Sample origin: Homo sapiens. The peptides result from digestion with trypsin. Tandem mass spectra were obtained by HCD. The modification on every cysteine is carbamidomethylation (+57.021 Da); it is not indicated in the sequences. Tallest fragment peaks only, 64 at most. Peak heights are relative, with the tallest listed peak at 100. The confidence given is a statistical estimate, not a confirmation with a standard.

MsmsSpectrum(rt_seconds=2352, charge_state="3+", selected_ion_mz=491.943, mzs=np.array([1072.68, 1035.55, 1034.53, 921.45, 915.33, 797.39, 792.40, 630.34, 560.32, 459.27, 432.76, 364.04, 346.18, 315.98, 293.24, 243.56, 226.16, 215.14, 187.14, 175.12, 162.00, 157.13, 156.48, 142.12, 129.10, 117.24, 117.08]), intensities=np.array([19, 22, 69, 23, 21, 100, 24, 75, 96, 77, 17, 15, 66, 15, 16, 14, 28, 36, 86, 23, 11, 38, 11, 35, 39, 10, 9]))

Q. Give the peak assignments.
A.
mz,ion
175.12,y1 +R
346.18,y3 +GN
459.27,y4 +L
560.32,y5 +T
792.40,y7 +TM
921.45,y8 +E
1034.53,y9 +L
630.34,y11++ +PK
215.14,b2 +LT
187.14,a2
226.16,internal-PK

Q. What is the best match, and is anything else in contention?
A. LTPKLETMTLGNR
How sure: high

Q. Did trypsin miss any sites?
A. 1 left uncut: after K4.

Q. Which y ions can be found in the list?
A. y1, y3, y4, y5, y7, y8, y9 and y11.

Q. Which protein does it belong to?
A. Z-DNA-binding protein 1 (ZBP1, Q9H171), residues 392 to 404.